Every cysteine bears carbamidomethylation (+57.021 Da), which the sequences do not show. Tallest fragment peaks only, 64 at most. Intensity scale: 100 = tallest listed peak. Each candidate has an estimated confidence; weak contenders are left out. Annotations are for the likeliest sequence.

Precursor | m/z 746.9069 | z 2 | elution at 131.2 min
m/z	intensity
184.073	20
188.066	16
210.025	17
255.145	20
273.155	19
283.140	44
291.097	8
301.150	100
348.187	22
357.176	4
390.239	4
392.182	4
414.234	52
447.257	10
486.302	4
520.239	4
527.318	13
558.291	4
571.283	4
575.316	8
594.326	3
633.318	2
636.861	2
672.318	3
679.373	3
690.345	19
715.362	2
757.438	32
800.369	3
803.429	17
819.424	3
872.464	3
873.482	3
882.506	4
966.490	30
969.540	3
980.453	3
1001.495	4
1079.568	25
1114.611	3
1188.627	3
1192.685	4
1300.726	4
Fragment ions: y3 (348.187); y4 (447.257); y5 (575.316); y6 (690.345); y7 (803.429); y8 (966.490); y9 (1079.568); b2 (188.066); b3 (301.150); b4 (414.234); b5 (527.318); y5-17 (558.291); b3-18 (283.140); a3 (273.155); internal LDQ (357.176); internal IIY (390.239); internal YLD (392.182); internal YLDQ (520.239)
Top hit: (carb)-GSLIIYLDQVSNK (90%)
Theoretical neutral mass: 1491.7933 Da; Intensity explained: 71%; Backbone bonds with an ion: 9 of 12; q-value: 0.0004; Precursor neutral mass: 1491.799 Da; Stretches of unproven order: G1-S2, S11-K13

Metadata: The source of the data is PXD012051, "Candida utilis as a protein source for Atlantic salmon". This sample is of Salmo salar origin. Sample details: material: blood plasma. Proteins were digested with trypsin. The mass spectrometer used for acquisition was Q Exactive.